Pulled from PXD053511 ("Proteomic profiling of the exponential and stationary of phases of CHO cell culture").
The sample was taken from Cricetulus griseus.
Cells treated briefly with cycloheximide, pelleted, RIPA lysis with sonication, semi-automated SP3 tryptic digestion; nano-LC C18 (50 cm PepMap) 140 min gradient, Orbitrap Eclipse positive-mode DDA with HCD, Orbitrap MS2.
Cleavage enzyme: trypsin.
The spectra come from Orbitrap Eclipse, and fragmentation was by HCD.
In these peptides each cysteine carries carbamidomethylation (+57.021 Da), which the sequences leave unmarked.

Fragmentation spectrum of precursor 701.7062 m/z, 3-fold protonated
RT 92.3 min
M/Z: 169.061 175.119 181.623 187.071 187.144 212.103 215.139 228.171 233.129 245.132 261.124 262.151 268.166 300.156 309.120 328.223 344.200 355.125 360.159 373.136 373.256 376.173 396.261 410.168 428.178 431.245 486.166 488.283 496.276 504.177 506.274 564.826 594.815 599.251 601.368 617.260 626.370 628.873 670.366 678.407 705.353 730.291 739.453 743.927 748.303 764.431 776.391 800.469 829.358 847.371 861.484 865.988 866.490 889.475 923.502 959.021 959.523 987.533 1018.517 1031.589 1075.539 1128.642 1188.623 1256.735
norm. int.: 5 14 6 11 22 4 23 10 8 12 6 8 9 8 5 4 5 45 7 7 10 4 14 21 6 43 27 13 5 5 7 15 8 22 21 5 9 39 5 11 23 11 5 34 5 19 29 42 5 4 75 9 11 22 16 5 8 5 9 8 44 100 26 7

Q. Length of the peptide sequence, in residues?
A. Peptide length = 19 residues.

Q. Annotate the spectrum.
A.
  169.061 b2-H2O
  175.119 y1
  187.071 b2
  228.171 internal VK
  233.129 internal PY-CO
  245.132 internal ML
  261.124 internal PY
  268.166 internal PGL
  344.200 internal LMV
  355.125 b4-H2O
  360.159 internal DML
  373.136 b4
  373.256 y3
  376.173 internal MLM
  396.261 internal KPGL
  431.245 y7++
  486.166 b5-H2O
  488.283 y4
  504.177 b5
  564.826 y10++
  599.251 b6-H2O
  601.368 y5
  617.260 b6
  628.873 y11++
  678.407 y12++
  730.291 b7-H2O
  743.927 y13++
  748.303 b7
  764.431 y6
  800.469 y14++
  829.358 b8-H2O
  847.371 b8
  861.484 y7
  865.988 y15++
  866.490 y15++ iso1
  923.502 y16++
  959.021 y17++
  959.523 y17++ iso1
  987.533 y18++
  1031.589 y9
  1128.642 y10
  1256.735 y11

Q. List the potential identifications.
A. EGADMLMVKPGLPYLDVVR, 99%

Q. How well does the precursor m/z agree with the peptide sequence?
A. That is an error of +3.0 ppm, since the calculated m/z is 701.7041.

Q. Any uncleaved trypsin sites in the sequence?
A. Count: 0.